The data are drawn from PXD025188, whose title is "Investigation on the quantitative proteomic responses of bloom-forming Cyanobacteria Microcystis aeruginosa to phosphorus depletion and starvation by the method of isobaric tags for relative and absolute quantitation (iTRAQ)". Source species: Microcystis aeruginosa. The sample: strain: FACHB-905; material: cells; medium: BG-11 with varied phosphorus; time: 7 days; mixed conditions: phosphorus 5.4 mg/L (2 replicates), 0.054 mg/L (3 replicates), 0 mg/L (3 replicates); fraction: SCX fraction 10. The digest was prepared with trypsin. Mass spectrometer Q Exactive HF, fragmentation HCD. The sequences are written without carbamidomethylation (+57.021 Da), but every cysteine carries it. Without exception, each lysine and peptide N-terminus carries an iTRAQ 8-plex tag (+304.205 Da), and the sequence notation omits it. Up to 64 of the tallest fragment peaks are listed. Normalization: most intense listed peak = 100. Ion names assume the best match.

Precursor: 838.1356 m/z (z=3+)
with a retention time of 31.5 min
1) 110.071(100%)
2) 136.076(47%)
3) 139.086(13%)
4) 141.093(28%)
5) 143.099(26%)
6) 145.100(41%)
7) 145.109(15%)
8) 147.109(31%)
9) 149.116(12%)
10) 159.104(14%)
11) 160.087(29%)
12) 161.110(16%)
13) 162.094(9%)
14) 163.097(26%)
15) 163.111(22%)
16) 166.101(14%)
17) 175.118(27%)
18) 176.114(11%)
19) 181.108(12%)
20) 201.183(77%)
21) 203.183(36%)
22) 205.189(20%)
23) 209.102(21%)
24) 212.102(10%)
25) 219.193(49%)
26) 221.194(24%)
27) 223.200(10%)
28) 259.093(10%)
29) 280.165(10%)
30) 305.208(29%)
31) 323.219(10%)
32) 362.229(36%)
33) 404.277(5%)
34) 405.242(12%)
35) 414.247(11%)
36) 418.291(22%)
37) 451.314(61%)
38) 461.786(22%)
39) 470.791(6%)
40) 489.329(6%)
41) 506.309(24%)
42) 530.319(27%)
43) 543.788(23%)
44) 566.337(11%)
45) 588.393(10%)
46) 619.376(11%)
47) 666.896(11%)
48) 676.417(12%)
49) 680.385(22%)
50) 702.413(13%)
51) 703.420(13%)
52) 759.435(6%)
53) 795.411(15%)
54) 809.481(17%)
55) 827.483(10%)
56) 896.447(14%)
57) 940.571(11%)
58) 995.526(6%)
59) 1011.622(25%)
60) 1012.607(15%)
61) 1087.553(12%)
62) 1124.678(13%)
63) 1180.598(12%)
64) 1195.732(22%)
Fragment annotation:
ion	m/z
imm H	110.07
whole tag	305.21
b1	362.23
y1	451.31
b3	530.32
y2	566.34
b11^2	666.90
y3	680.39
b12^2	702.41
b13^2	759.44
y4	795.41
b6-18	809.48
b6	827.48
y5	896.45
b7	940.57
y6	995.53
b8	1011.62
b9	1124.68
y8	1180.60
b10	1195.73
Interpretation: GPAPLSLALAHANVTDNDK
Chance of being right: 99%
Modified residues: only the fixed ones; Monoisotopic mass: 2511.3907 Da; Share of listed intensity explained: 35%; Source protein: Cytochrome b6-f complex iron-sulfur subunit (petC, B0JXB7); Residues: 141-159; Taxon: Microcystis aeruginosa